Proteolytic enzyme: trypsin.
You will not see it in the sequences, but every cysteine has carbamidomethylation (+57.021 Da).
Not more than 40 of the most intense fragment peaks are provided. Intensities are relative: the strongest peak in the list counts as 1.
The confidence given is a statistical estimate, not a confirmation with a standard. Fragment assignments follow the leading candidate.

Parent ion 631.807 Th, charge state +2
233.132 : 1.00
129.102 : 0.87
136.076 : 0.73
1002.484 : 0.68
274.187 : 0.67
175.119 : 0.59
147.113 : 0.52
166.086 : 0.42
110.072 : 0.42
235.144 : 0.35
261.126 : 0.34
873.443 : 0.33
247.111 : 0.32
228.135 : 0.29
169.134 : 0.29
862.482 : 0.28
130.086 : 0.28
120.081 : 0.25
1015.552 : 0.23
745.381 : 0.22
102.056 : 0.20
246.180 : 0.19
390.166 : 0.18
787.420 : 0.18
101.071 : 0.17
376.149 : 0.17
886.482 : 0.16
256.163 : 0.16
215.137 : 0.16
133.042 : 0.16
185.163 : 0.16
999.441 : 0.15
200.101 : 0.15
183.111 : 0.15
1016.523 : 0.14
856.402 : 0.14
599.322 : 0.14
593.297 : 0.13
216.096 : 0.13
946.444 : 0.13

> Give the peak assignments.
y1 +R 175.119
y2 +V 274.187
y6 745.381
y7 +Q 873.443
y8 +E 1002.484
b2 +M[+15.9949]I 261.126
b3 +E 390.166
y5-NH3 599.322
a2 233.132
immonium Q 101.071
immonium E 102.056

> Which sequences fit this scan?
1. M[+15.9949]IEQENLDVR	secure, 99%

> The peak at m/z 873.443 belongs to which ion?
m/z: 873.443 | Ion: y7 | Description: the last 7 residues (QENLDVR), charge 1+

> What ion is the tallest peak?
The signal at m/z 233.132 is annotated a2: the first 2 residues (MI), charge 1+, minus CO.

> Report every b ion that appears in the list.
b2 and b3.

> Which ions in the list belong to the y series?
y1, y2, y6, y7 and y8.